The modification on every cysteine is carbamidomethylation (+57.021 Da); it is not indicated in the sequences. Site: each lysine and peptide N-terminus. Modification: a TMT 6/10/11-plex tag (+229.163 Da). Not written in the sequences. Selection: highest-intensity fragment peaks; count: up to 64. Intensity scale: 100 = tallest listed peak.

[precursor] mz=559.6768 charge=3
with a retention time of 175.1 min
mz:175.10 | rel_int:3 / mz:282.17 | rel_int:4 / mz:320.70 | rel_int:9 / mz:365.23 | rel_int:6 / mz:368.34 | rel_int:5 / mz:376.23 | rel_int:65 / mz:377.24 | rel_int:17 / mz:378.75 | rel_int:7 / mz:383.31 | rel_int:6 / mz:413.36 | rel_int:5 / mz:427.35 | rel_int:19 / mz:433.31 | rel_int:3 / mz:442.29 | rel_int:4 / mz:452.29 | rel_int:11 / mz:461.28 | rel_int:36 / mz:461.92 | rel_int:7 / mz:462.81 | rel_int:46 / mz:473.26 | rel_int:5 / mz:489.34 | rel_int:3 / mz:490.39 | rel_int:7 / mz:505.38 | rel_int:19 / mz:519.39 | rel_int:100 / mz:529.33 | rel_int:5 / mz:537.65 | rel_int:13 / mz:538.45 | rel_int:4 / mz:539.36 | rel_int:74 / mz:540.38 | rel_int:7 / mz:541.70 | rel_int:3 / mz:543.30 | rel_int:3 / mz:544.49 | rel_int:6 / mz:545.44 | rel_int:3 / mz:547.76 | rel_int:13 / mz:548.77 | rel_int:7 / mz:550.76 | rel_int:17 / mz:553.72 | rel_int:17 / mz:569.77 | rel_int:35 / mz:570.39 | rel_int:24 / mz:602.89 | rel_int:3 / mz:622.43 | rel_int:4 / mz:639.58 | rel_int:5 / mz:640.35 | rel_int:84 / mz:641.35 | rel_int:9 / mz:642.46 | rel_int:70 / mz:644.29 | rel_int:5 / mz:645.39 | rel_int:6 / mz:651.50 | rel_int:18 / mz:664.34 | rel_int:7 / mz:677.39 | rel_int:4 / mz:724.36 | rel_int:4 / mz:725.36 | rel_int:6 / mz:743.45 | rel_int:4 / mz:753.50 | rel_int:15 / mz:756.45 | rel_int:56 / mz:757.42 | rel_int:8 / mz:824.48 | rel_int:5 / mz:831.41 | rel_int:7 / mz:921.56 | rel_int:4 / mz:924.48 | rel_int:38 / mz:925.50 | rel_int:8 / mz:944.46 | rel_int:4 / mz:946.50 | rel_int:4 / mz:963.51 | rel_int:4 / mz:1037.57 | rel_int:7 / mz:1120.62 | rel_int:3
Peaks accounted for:
m/z 320.70: y3²⁺
m/z 376.23: y1
m/z 377.24: y1+i
m/z 427.35: b5²⁺
m/z 442.29: b2
m/z 452.29: y6-H2O²⁺
m/z 461.28: y6²⁺
m/z 462.81: b6²⁺
m/z 519.39: b7²⁺
m/z 539.36: y2
m/z 540.38: y2+i
m/z 553.72: prec-H2O³⁺
m/z 569.77: b8²⁺
m/z 570.39: b3
m/z 622.43: y3-H2O
m/z 640.35: y3
m/z 641.35: y3+i
m/z 642.46: b9-H2O²⁺
m/z 651.50: b9²⁺
m/z 753.50: y4
m/z 756.45: b4
m/z 757.42: b4+i
m/z 824.48: y5
m/z 921.56: y6
m/z 924.48: b6
m/z 925.50: b6+i
m/z 1037.57: b7
m/z 1120.62: b8-H2O
Candidates, best first:
1. IVQWPAITYK - 99%
Chemical formula: C76[13C]8H131N15[15N]2O18; Calculated mass: 1676.0067 Da; Backbone bonds with an ion: 8 of 9; Protein: Lysine-specific demethylase 3A (KDM3A, Q9Y4C1); Residues: 108-117; Organism: Homo sapiens; Observed mass: 1676.009 Da; Residues whose order the peaks leave open: I1-V2

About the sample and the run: This sample is of Homo sapiens origin. Recorded for this sample: run type: fraction series; strain: Jurkat; material: cells; health: T-cell acute lymphoblastic leukemia cell line; time: 4 hours; tmt channels: vehicle (DMSO) x3, ALV1 1 µM, ALV2 1 µM; fraction: 6. Protein cleavage by trypsin. Instrument and fragmentation method: Orbitrap Fusion Lumos, CID. Low-resolution MS/MS; allow 0.5 m/z on fragment masses.